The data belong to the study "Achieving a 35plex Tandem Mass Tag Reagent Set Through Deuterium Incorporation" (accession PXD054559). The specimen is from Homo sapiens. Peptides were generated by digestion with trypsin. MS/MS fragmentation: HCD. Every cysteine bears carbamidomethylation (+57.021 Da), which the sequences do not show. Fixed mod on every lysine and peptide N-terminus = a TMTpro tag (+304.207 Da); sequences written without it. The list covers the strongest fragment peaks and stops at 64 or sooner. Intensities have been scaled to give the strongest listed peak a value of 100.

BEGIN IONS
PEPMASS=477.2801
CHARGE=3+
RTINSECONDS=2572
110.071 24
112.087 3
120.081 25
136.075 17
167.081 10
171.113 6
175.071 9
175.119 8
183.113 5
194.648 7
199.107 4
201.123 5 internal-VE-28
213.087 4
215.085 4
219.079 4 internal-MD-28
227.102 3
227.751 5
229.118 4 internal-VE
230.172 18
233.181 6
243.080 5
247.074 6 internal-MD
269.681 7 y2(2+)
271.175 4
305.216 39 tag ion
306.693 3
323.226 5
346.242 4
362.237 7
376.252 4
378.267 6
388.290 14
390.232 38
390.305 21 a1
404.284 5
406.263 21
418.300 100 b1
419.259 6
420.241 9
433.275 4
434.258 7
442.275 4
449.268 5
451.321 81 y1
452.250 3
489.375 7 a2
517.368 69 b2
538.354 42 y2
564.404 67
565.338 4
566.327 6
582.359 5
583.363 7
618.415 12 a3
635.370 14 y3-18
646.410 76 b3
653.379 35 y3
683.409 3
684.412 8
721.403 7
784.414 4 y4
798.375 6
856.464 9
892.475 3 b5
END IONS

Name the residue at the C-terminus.
It is lysine (K).

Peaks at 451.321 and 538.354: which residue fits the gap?
Gap: 87.033 | Match: serine (S) | Residue mass: 87.032

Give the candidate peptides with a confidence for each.
1. LVEMDSK - confident

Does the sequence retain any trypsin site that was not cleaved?
Zero missed sites.

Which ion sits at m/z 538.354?
You are looking at y2 at m/z 538.354, which corresponds to the last 2 residues (SK), charge 1+.

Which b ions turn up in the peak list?
b1, b2, b3 and b5.